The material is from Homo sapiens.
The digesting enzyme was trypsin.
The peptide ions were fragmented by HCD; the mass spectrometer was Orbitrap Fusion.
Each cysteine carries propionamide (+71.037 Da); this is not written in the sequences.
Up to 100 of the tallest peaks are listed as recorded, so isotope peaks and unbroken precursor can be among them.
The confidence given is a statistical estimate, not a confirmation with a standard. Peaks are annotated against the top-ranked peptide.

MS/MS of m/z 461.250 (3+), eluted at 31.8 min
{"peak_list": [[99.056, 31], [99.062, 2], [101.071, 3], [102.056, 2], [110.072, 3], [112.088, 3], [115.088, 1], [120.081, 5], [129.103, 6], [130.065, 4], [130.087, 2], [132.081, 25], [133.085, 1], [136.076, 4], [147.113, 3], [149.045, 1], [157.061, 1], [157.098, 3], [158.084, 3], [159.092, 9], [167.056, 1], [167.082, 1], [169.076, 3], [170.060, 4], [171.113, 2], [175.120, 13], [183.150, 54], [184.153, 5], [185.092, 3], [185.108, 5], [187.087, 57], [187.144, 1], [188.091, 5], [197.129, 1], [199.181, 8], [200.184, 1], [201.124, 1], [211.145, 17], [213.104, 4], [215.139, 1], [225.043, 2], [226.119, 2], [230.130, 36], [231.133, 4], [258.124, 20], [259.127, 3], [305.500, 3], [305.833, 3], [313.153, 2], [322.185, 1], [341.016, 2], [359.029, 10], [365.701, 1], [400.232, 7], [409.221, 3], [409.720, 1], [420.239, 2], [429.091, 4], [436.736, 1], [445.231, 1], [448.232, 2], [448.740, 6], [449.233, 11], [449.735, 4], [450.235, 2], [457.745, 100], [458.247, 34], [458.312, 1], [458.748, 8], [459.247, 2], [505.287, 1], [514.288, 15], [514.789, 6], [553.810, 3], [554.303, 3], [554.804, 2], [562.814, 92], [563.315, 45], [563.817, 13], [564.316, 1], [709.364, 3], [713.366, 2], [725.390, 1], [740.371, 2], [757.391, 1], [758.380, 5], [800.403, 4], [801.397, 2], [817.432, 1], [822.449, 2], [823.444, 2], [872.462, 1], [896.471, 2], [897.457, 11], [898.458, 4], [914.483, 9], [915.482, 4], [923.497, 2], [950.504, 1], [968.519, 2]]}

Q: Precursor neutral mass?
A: That works out to 1380.728 Da: (m/z − 1.00728) × 3.

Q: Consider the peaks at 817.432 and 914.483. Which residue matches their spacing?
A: Here the gap is 97.051, a match for proline (P) with its residue mass of 97.053.

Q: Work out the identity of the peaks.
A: 101.071 (imm. Q); 112.088 (imm. R-NH3); 157.098 (int. PS-CO); 159.092 (imm. W); 167.082 (int. PS-H2O); 175.120 (y1); 183.150 (int. PL-CO); 184.153 (int. PL-CO M+1); 185.092 (int. PS); 211.145 (int. PL); 226.119 (int. PQ); 230.130 (a2); 231.133 (a2 M+1); 258.124 (b2); 259.127 (b2 M+1); 322.185 (y5++); 365.701 (y6++); 400.232 (y3); 409.221 (y7++); 409.720 (y7++ M+1); 448.740 (y8-H2O++); 449.233 (y8-NH3++); 449.735 (y8-NH3++ M+1); 450.235 (y8-NH3++ M+2); 457.745 (y8++); 458.247 (y8++ M+1); 458.748 (y8++ M+2); 459.247 (y8++ M+3); 505.287 (y9-H2O++); 514.288 (y9++); 514.789 (y9++ M+1); 553.810 (y10-H2O++); 554.303 (y10-NH3++); 554.804 (y10-NH3++ M+1); 562.814 (y10++); 563.315 (y10++ M+1); 563.817 (y10++ M+2); 564.316 (y10++ M+3); 713.366 (y6-NH3); 800.403 (y7-NH3); 817.432 (y7); 896.471 (y8-H2O); 897.457 (y8-NH3); 898.458 (y8-NH3 M+1); 914.483 (y8); 915.482 (y8 M+1)

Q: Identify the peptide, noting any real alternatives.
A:
#1 AWPLPSSSRPQR, near certain

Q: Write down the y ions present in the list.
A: y1, y3, y5, y6, y7, y8, y9 and y10.